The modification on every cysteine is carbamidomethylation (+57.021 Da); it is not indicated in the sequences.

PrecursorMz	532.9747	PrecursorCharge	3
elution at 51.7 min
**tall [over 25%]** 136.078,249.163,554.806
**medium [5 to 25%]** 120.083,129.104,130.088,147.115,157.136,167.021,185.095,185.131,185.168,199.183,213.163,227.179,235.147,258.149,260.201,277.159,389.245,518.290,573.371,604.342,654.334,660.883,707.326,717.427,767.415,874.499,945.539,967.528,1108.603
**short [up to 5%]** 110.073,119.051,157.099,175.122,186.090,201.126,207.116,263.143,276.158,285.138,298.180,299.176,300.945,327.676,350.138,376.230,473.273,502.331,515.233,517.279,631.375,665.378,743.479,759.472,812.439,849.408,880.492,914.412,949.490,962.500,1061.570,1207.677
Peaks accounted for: 147.12 is y1+ +K, 260.20 is y2+ +I, 389.25 is y3+ +E, 518.29 is y4+ +E, 631.38 is y5+ +I, 759.47 is y6+ +K, 874.50 is y7+ +D, 945.54 is y8+ +A, 473.27 is y8++, 1108.60 is y9+ +Y, 554.81 is y9++, 1207.68 is y10+ +V, 604.34 is y10++, 660.88 is y11++ +L, 717.43 is y12++ +L, 277.16 is b2+ +YL, 129.10 is y1-H2O+, 130.09 is y1-NH3+, 249.16 is a2+, 185.17 is internal LV-CO, 199.18 is internal LL-CO, 213.16 is internal LV, 227.18 is internal LL, 235.15 is internal VY-CO, 263.14 is internal VY, 350.14 is internal YAD, 376.23 is internal LVY, 136.08 is imm Y
Proposed sequence: YLLVYADKIEEIK
Probability: 0.99
Formula: C76H121N15O22; Monoisotopic mass: 1595.8811 Da; Backbone bonds with an ion: 12 of 12; Source protein: Thymidine kinase (tdk, A0A1D2LST0); Location: 128-140; Taxon: Brochothrix thermosphacta
Another precursor seems to contribute: FHETLNDGLAILEK, charge 3, m/z 533.96; its peaks: 276.16 is y2+, 285.14 is b2+, 502.33 is y4+, 515.23 is b4+, 573.37 is y5+, 743.48 is y7+, 914.41 is b8+

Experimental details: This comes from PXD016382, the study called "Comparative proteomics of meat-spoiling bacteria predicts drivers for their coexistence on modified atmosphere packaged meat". Sample conditions: material: bacterial cells; medium: meat simulation medium; time: exponential growth phase. The proteins underwent trypsin digestion. Acquired on Q Exactive HF-X with HCD.